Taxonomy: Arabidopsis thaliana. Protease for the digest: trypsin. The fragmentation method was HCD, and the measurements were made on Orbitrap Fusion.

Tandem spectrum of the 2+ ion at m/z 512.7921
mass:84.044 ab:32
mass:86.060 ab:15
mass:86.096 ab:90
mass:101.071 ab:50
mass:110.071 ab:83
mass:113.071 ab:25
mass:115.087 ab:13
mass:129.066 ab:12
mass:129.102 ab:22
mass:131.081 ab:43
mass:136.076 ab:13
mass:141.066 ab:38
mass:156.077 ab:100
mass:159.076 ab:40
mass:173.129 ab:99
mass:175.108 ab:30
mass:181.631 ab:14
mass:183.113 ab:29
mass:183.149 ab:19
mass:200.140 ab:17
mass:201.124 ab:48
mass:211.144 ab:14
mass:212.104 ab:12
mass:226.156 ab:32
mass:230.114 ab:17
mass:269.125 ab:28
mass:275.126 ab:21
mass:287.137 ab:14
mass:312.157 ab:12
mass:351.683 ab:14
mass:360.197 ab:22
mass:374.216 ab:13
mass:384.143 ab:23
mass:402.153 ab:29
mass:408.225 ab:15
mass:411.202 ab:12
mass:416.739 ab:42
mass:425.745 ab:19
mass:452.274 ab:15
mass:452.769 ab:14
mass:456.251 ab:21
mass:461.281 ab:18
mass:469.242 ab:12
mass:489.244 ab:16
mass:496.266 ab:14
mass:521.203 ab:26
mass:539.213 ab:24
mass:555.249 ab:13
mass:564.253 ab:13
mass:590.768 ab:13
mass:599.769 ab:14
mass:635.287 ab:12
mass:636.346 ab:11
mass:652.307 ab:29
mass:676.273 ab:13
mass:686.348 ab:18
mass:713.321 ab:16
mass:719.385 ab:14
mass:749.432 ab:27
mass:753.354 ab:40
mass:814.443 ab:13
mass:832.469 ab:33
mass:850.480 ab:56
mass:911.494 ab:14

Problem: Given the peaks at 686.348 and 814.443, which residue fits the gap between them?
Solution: Observed 128.095, residue mass 128.095, matched to lysine (K).

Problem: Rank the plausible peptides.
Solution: LPKPQGQTVG
ID confidence: firm

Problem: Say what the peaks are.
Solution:
- y2, 175.108
- y7, 686.348
- y8, 814.443
- y9, 911.494
- y9^2, 456.251
- b2, 211.144
- b7, 749.432
- b8, 850.480
- b8^2, 425.745
- b8-H2O, 832.469
- b8-H2O^2, 416.739
- a2, 183.149
- int GQT-H2O, 269.125
- int GQT, 287.137
- int PQGQ, 411.202
- int PKPQGQ, 636.346
- Imm-Q-NH3, 84.044
- Imm-L/I, 86.096
- Imm-Q, 101.071

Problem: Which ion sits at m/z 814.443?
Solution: What appears at m/z 814.443 is y8, namely the last 8 residues (KPQGQTVG), charge 1+.

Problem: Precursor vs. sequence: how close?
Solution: The theoretical value, m/z 512.7929, yields a relative error of -1.6 ppm.

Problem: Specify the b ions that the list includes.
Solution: b2, b7 and b8.